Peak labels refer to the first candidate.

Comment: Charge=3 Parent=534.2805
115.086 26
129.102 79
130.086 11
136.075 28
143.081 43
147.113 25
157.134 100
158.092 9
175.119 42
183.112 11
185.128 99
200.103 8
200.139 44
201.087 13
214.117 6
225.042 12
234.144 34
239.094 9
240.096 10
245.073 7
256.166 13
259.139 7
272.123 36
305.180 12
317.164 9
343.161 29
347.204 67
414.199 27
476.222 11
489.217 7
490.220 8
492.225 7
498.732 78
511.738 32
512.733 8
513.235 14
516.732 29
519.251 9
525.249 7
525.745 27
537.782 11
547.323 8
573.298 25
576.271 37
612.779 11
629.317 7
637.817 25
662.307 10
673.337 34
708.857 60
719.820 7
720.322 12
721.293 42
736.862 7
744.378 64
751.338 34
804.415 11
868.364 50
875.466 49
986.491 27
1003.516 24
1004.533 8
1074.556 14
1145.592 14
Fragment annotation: y(1) +K 147.113, y(2) +S 234.144, y(3) +A 305.180, y(5) +NK 547.323, y(7) +EQ 804.415, y(8) +A 875.466, y(9) +Q 1003.516, y(10) +A 1074.556, y(10)++ 537.782, y(11) +A 1145.592, y(11)++ 573.298, y(12)++ +E 637.817, y(13)++ +A 673.337, y(14)++ +A 708.857, y(15)++ +A 744.378, b(2) +IA 185.128, b(3) +A 256.166, y(1)-H2O 129.102, y(1)-NH3 130.086, y(9)-NH3 986.491, a(2) 157.134, internal-AA-CO 115.086, internal-AA 143.081, internal-AQ 200.103, internal-KA 200.139, internal-AE 201.087, internal-AAA 214.117, internal-AAE 272.123, internal-AAAE 343.161
Sequence: IAAAEAAQAEQNKASK - 99%
PTMs: none
Elemental formula: C66H113N21O25
Precursor mass error: -1.2 ppm
Taxon: Paracoccus denitrificans
Precursor neutral mass: 1599.820 Da
Residues whose order the peaks leave open: E10-Q11, N12-K13

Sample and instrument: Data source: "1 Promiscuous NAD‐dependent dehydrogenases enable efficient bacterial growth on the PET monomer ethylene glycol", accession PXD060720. Sample: Paracoccus denitrificans SD1. The enzyme used for digestion was trypsin. The instrument was Orbitrap Exploris 480, and the fragmentation method was HCD.